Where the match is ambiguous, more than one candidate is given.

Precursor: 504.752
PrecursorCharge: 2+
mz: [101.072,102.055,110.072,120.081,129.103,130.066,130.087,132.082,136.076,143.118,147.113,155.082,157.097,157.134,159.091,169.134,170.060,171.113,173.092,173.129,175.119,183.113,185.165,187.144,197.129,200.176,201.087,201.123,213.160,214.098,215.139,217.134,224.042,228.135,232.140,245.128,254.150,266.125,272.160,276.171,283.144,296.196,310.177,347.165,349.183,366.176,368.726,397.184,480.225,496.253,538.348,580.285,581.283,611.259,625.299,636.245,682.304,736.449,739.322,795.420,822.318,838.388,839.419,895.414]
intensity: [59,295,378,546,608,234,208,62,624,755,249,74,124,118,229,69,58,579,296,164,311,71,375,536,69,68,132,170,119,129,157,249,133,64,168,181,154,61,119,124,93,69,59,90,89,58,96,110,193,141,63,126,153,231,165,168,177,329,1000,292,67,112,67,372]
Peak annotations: 175.119 [y(1)], 349.183 [y(3)], 480.225 [y(4)], 611.259 [y(5)], 682.304 [y(6)], 739.322 [y(7)], 838.388 [y(8)], 895.414 [y(9)], 171.113 [b(2)], 245.128 [y(2)-NH3], 143.118 [a(2)], 228.135 [internal VGA]
Peptide matches:
1) LGVGAMMSSR	confident, 99%
Molecular formula: C40H73N13O13S2 | Calculated mass: 1007.4892 Da | Share of listed intensity explained: 30% | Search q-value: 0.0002 | From protein: Flagellar hook-basal body complex protein FlhP (flhP, P39753) | Organism: Bacillus subtilis

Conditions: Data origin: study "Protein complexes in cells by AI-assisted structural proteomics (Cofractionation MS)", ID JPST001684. In terms of species, the sample is from Bacillus subtilis subsp. subtilis str. 168. Sample details: strain: 168. Proteolysis: trypsin. The instrument in this experiment was Q Exactive.